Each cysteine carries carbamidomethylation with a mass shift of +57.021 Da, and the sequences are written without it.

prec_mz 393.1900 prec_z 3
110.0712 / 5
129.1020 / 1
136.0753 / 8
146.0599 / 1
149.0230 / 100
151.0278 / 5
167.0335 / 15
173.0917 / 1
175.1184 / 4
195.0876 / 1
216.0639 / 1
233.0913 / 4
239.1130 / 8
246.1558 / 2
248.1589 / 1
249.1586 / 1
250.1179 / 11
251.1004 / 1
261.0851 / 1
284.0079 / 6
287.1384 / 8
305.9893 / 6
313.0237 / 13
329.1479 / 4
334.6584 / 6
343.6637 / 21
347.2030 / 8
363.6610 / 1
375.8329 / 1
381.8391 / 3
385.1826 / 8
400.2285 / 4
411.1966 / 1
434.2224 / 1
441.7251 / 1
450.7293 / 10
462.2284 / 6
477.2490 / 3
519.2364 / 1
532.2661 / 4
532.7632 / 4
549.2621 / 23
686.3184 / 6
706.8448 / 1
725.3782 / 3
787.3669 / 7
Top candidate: NYLTHSDTAR (confidence 99%)
Error: -3.5 ppm | Intensity explained: 41% | From protein: tRNA (adenine(37)-N6)-methyltransferase (TRMO, Q9BU70) | Position in protein: 230-239 | Precursor neutral mass: 1176.548 Da
Ions assigned:
110.0712 / 5 "Imm-H"
129.1020 / 1 "?"
136.0753 / 8 "Imm-Y"
146.0599 / 1 "?"
149.0230 / 100 "?"
151.0278 / 5 "?"
167.0335 / 15 "?"
173.0917 / 1 "?"
175.1184 / 4 "y1"
195.0876 / 1 "?"
216.0639 / 1 "?"
233.0913 / 4 "?"
239.1130 / 8 "?"
246.1558 / 2 "y2"
248.1589 / 1 "?"
249.1586 / 1 "?"
250.1179 / 11 "a2"
251.1004 / 1 "?"
261.0851 / 1 "b2-NH3"
284.0079 / 6 "?"
287.1384 / 8 "?"
305.9893 / 6 "?"
313.0237 / 13 "?"
329.1479 / 4 "?"
334.6584 / 6 "y6-H2O++"
343.6637 / 21 "y6++"
347.2030 / 8 "y3"
363.6610 / 1 "?"
375.8329 / 1 "?"
381.8391 / 3 "?"
385.1826 / 8 "y7-H2O++"
400.2285 / 4 "?"
411.1966 / 1 "?"
434.2224 / 1 "?"
441.7251 / 1 "y8-H2O++"
450.7293 / 10 "y8++"
462.2284 / 6 "y4"
477.2490 / 3 "?"
519.2364 / 1 "?"
532.2661 / 4 "y9++"
532.7632 / 4 "y9++ isotope"
549.2621 / 23 "y5"
686.3184 / 6 "y6"
706.8448 / 1 "?"
725.3782 / 3 "?"
787.3669 / 7 "y7"

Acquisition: In terms of species, the sample is from Homo sapiens. For these spectra the fragmentation method was HCD.